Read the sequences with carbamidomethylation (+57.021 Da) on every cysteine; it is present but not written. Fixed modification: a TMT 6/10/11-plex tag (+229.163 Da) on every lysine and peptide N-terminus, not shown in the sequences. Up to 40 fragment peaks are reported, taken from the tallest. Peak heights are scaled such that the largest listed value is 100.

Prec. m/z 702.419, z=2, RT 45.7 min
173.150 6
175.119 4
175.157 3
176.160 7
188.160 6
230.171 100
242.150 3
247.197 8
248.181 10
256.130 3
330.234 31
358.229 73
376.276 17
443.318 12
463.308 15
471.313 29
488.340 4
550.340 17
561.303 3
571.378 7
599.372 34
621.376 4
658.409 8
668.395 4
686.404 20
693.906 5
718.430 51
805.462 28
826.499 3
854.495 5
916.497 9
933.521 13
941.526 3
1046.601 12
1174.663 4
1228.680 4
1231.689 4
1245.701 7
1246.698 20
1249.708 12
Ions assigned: y1 +K = 376.28, y2 +S = 463.31, y3 +S = 550.34, y4 +A = 621.38, y5 +P = 718.43, y6 +S = 805.46, y7 +Q = 933.52, y8 +I = 1046.60, b1 +Q = 358.23, b2 +I = 471.31, b3 +Q = 599.37, b4 +S = 686.40, b6 +PA = 854.50, b7 +S = 941.53, y7-NH3 = 916.50, b4-H2O = 668.40, a1 = 330.23, a2 = 443.32, a3 = 571.38, a4 = 658.41, a6 = 826.50, parent-NH3++ = 693.91, internal-IQ = 242.15, internal-SPA = 256.13, cleaved tag = 230.17
Proposed peptide: QIQSPASSK (very high, 99%)
Modifications: only the fixed ones | Molecular formula: C55[13C]8H108N14[15N]2O19 | Monoisotopic mass: 1402.8186 Da | Matched intensity: 83% | Neutral mass: 1402.823 Da | Order not fixed by the main ion series: none

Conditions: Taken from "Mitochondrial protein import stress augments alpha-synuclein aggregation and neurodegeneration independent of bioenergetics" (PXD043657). Sample from Mus musculus. Sample details: material: spinal cord, Triton X-100 insoluble fraction; extract: 0.5% Triton X-100 insoluble fraction. The enzyme used for digestion was trypsin. Analysis was carried out on Orbitrap Fusion Lumos.